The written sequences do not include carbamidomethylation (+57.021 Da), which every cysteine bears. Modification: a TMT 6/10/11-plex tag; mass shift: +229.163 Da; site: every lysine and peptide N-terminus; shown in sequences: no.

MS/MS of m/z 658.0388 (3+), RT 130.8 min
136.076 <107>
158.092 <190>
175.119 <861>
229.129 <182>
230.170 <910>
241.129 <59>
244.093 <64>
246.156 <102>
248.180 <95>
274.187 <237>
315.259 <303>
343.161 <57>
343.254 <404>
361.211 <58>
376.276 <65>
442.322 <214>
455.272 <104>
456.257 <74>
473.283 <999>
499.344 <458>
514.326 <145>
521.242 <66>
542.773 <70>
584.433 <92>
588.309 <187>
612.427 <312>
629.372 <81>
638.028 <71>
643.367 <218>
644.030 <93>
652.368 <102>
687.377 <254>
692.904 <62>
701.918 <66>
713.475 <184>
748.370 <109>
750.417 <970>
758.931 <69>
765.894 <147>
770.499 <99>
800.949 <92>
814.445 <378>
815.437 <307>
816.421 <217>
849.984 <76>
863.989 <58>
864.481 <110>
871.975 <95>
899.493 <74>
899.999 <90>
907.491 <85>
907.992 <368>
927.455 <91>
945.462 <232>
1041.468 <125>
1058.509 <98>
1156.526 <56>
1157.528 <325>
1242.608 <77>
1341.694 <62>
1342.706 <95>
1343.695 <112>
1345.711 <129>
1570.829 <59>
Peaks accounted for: 175.119 -> y1, 246.156 -> y2, 473.283 -> y4, 588.309 -> y5, 687.377 -> y6, 816.421 -> y7, 945.462 -> y8, 765.894 -> y14^2, 815.437 -> y15^2, 343.254 -> b1, 442.322 -> b2, 499.344 -> b3, 612.427 -> b4, 713.475 -> b5, 770.499 -> b6, 514.326 -> b8^2, 643.367 -> b10^2, 692.904 -> b11^2, 750.417 -> b12^2, 814.445 -> b13^2, 899.493 -> b15^2, 158.092 -> y1-NH3, 229.129 -> y2-NH3, 455.272 -> y4-H2O, 456.257 -> y4-NH3, 927.455 -> y8-H2O, 542.773 -> y9-NH3^2, 1242.608 -> y11-NH3, 315.259 -> a1, 584.433 -> a4, 652.368 -> precursor-NH3^3, 244.093 -> internal DQ, 343.161 -> internal VDQ, 230.170 -> whole tag, 899.999 -> b15^2 M+1
Sequences that fit:
- LVGLTGTREEVDQVAR [99%]
PTMs: only the fixed ones | Calculated monoisotopic mass: 1971.0952 Da | Species: Homo sapiens | Precursor neutral mass: 1971.095 Da | Order not fixed by the main ion series: T7-R8

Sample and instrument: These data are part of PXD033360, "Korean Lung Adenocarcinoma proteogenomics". The sample comes from Homo sapiens. Digestion was done with trypsin. The instrument in this experiment was Q Exactive; ions were fragmented by HCD.